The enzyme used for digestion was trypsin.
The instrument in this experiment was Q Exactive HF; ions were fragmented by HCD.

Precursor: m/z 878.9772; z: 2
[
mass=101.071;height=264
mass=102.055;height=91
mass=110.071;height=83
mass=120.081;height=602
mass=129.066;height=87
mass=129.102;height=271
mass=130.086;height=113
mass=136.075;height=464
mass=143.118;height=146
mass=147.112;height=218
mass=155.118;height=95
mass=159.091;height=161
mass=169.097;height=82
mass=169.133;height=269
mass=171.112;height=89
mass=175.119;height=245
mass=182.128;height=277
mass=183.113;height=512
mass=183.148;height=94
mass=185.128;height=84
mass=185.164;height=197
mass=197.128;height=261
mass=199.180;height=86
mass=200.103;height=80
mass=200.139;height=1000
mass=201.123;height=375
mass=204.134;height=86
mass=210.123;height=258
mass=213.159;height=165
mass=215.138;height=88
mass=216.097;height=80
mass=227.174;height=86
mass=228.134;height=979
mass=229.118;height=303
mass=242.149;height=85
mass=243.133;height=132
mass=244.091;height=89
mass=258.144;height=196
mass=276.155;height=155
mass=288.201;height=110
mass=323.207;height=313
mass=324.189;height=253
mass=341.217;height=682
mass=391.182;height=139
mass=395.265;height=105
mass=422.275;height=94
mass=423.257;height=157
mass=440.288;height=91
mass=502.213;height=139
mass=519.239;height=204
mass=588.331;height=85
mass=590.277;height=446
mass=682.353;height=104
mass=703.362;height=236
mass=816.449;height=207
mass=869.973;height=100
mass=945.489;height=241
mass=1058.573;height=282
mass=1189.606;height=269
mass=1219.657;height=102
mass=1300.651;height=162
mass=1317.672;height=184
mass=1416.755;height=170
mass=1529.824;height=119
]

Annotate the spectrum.
147.112 = y1 +K, 276.155 = y2 +E, 391.182 = y3 +D, 519.239 = y4 +Q, 590.277 = y5 +A, 703.362 = y6 +L, 816.449 = y7 +L, 945.489 = y8 +E, 1058.573 = y9 +L, 1189.606 = y10 +M, 1317.672 = y11 +Q, 1529.824 = y13 +LV, 228.134 = b2 +QV, 341.217 = b3 +L, 440.288 = b4 +V, 129.102 = y1-H2O, 130.086 = y1-NH3, 258.144 = y2-H2O, 502.213 = y4-NH3, 1300.651 = y11-NH3, 210.123 = b2-H2O, 323.207 = b3-H2O, 324.189 = b3-NH3, 422.275 = b4-H2O, 423.257 = b4-NH3, 682.353 = b6-NH3, 101.071 = a1, 200.139 = a2, 869.973 = precursor-H2O 2+, 185.128 = int(LA), 185.164 = int(VL-CO), 199.180 = int(LL-CO), 200.103 = int(AQ), 213.159 = int(VL), 215.138 = int(LE-CO), 216.097 = int(QD-CO), 227.174 = int(LL), 243.133 = int(LE), 244.091 = int(QD), 102.055 = immonium E

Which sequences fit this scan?
QVLVQMLELLAQDEK (confidence 99%)

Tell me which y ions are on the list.
y1, y2, y3, y4, y5, y6, y7, y8, y9, y10, y11 and y13.